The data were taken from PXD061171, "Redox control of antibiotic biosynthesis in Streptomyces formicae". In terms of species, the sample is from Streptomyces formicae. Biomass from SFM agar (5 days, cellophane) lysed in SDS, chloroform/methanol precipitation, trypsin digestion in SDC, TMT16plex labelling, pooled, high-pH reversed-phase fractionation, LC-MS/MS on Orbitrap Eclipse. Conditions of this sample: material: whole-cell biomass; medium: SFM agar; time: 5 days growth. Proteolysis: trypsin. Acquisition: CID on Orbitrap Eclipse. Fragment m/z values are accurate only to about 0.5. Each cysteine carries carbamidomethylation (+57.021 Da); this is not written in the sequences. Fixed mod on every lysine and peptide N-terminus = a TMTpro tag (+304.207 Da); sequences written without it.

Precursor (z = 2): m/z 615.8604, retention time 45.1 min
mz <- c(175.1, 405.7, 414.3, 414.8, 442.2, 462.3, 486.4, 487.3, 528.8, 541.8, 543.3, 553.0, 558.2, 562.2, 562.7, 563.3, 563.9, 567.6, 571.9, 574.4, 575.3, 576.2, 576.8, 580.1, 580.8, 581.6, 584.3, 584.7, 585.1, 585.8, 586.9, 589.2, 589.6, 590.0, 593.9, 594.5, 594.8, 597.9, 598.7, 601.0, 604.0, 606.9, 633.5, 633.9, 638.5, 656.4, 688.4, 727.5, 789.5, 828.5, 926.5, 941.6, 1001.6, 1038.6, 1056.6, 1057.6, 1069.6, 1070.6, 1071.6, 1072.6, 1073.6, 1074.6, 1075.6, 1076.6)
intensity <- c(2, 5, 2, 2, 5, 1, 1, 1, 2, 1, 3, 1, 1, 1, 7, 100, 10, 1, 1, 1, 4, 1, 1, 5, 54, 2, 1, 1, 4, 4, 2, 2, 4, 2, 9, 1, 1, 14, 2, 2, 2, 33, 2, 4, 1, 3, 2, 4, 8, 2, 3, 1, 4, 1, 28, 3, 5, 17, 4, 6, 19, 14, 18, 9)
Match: HTIATLDR
Conf.: firm
Next best: none close
Mods: only the fixed ones | Monoisotopic mass: 1229.7053 Da | Explained intensity: 22% | Bond coverage: 7 of 7 | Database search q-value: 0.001 | Protein match: UDP-N-acetylglucosamine--N-acetylmuramyl-(pentapeptide) pyrophosphoryl-undecaprenol N-acetylglucosamine transferase (murG, A0A291Q647) | Location: 162-169 | Species: Streptomyces formicae | Neutral mass: 1229.706 Da
Assigned peaks: 414.3: a1, 442.2: b1, 528.8: b7 2+, 543.3: b2, 575.3: y5, 576.2: y5 isotope, 606.9: precursor-H2O 2+, 656.4: b3, 688.4: y6, 727.5: b4, 789.5: y7, 828.5: b5, 941.6: b6, 1056.6: b7, 1057.6: b7 isotope